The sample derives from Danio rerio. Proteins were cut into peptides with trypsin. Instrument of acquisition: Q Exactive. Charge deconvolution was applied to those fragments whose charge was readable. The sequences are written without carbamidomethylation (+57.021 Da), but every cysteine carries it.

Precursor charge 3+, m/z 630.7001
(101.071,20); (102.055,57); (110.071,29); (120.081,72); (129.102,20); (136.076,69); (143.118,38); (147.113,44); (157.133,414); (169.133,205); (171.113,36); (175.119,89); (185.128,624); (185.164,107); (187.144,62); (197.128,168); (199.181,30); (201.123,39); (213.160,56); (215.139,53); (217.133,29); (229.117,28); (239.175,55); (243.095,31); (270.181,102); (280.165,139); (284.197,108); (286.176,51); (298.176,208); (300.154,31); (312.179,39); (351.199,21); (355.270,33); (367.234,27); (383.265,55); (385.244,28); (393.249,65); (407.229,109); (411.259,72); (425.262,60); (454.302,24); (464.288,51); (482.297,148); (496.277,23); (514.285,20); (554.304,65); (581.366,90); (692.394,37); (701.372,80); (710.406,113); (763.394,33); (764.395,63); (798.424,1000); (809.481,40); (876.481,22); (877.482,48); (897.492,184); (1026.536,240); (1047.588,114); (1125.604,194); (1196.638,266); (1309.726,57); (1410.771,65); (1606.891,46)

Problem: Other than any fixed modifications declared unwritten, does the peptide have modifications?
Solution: No, none.

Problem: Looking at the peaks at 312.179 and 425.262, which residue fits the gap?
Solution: For a gap of 113.083, the match is leucine or isoleucine (L/I), with residue mass 113.084.

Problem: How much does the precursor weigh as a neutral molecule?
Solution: Neutral mass = 3 × (m/z − 1.00728) = 1889.078 Da.

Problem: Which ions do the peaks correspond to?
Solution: y1 at 175.119 | y2 at 312.179 | y3 at 425.262 | y4 at 554.304 | y5 at 701.372 | y6 at 798.424 | y7 at 897.492 | y8 at 1026.536 | y9 at 1125.604 | y10 at 1196.638 | y11 at 1309.726 | y12 at 1410.771 | y14 at 1606.891 | b2 at 185.128 | b3 at 284.197 | b6 at 581.366 | a2 at 157.133 | int AV-CO at 143.118 | int VP-CO at 169.133 | int AV at 171.113 | int LV-CO at 185.164 | int TI-CO at 187.144 | int VP at 197.128 | int VT at 201.123 | int LV at 213.160 | int TI at 215.139 | int VE at 229.117 | int PVT-H2O at 280.165 | int TIA at 286.176 | int PVT at 298.176 | int AVE at 300.154 | int VTIA at 385.244 | int PVTI at 411.259 | int PVTIA at 482.297 | E immonium at 102.055 | H immonium at 110.071 | F immonium at 120.081

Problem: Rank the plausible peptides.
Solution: ALVPVTIAVEVPFELHR
Probability correct: 99%

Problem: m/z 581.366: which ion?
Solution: The annotation at m/z 581.366 is b6, which stands for the first 6 residues (ALVPVT), charge 1+.